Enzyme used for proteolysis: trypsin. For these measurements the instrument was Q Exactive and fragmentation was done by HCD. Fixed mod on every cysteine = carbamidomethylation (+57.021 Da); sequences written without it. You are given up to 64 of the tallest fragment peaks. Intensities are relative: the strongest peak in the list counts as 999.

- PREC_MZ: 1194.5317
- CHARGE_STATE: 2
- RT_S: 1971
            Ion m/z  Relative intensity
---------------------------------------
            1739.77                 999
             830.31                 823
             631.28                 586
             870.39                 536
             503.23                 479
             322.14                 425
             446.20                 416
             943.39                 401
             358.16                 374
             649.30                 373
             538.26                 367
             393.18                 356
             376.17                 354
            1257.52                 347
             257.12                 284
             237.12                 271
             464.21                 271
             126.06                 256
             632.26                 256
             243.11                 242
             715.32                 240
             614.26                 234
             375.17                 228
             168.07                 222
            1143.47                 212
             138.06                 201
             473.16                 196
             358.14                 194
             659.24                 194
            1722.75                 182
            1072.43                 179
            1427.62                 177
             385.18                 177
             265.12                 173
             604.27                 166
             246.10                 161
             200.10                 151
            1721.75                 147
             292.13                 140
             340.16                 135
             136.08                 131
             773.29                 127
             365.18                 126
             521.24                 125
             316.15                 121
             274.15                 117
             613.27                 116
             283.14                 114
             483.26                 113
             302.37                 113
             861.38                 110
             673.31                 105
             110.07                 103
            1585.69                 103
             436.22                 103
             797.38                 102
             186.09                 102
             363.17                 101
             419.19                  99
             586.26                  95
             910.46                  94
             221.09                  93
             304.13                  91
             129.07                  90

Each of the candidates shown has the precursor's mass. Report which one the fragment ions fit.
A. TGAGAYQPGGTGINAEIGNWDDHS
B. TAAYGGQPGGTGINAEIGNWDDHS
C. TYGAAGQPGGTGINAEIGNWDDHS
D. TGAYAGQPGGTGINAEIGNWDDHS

Option C, TYGAAGQPGGTGINAEIGNWDDHS. Compare the matched b and y ions: 16 for A, 17 for B, 20 for C and 18 for D.

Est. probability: 99%
Explained peaks: 1739.77 [y17], 830.31 [y7], 631.28 [b7-H2O], 870.39 [y17++], 503.23 [b6-H2O], 322.14 [b3], 446.20 [b5-H2O], 943.39 [y8], 649.30 [b7], 393.18 [b4], 1257.52 [y11], 257.12 [int(AGQ)], 237.12 [a2], 464.21 [b5], 632.26 [b7-NH3], 243.11 [y2], 375.17 [b4-H2O], 1143.47 [y10], 473.16 [y4], 358.14 [y3], 659.24 [y5], 1722.75 [y17-NH3], 1072.43 [y9], 1427.62 [y13], 265.12 [b2], 200.10 [int(GAA)], 1721.75 [y17-H2O], 292.13 [int(YGA)], 340.16 [int(GQPG)], 136.08 [immonium Y], 773.29 [y6], 365.18 [a4], 521.24 [b6], 283.14 [int(GQP)], 483.26 [int(PGGTGI)], 861.38 [y17-H2O++], 110.07 [immonium H], 1585.69 [y15], 436.22 [a5], 186.09 [int(GQ)], 363.17 [int(YGAA)], 221.09 [int(YG)], 304.13 [b3-H2O], 129.07 [int(GA)]